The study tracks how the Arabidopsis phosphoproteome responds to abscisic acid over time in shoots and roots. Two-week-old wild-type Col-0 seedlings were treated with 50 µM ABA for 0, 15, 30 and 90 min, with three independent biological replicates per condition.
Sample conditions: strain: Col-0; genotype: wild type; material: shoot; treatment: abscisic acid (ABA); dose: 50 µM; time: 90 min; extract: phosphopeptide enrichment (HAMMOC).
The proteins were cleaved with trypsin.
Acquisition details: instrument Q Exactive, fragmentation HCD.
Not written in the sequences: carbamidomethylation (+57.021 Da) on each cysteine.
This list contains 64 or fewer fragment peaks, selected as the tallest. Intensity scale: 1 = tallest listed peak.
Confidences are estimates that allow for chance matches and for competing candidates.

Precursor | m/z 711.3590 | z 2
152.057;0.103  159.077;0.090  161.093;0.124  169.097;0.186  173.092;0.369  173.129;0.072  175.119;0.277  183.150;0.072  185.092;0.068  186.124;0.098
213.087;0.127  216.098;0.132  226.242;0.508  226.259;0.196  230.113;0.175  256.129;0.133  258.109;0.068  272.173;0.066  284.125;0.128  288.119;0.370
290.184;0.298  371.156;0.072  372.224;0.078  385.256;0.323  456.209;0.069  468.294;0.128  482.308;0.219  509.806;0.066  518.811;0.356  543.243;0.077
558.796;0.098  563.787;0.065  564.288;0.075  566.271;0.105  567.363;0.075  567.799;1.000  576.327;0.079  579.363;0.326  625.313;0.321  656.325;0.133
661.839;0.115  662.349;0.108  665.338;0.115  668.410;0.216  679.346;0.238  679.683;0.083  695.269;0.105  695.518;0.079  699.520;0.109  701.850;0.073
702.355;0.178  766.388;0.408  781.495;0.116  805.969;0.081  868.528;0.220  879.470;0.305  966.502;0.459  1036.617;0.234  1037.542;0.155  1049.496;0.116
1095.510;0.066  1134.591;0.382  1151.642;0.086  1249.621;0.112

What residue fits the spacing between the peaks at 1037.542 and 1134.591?
For a gap of 97.049, the match is proline (P), with residue mass 97.053.

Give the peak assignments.
y1 175.119, y3 385.256, y4 566.271, y5 665.338, y6 766.388, y7 879.470, y8 966.502, y9 1037.542, y10 1134.591, y10++ 567.799, y11 1249.621, y11++ 625.313, b2 173.092, b3 288.119, b5 456.209, b6 543.243, b7 656.325, y4-H3PO4 468.294, y5-H3PO4 567.363, y6-H3PO4 668.410, y7-H3PO4 781.495, y8-H3PO4 868.528, y10-H3PO4 1036.617, y10-H3PO4++ 518.811, y10-H2O++ 558.796, y11-H3PO4 1151.642, y11-H3PO4++ 576.327, prec-H2O++ 702.355, internal AS 159.077, internal PA 169.097, internal DP-CO 185.092, internal DP 213.087, internal PAS 256.129, internal ADP 284.125, internal DPAS 371.156

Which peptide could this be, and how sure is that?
{"TADPASLTVT[+79.9663]PIR": 0.99}

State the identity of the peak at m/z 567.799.
That's y10++ at m/z 567.799, in other words the last 10 residues (PASLTVTPIR), charge 2+.

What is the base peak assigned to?
You are looking at y10++ at m/z 567.799, which corresponds to the last 10 residues (PASLTVTPIR), charge 2+.

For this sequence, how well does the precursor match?
We calculate m/z 711.3554, so the error is +5.0 ppm.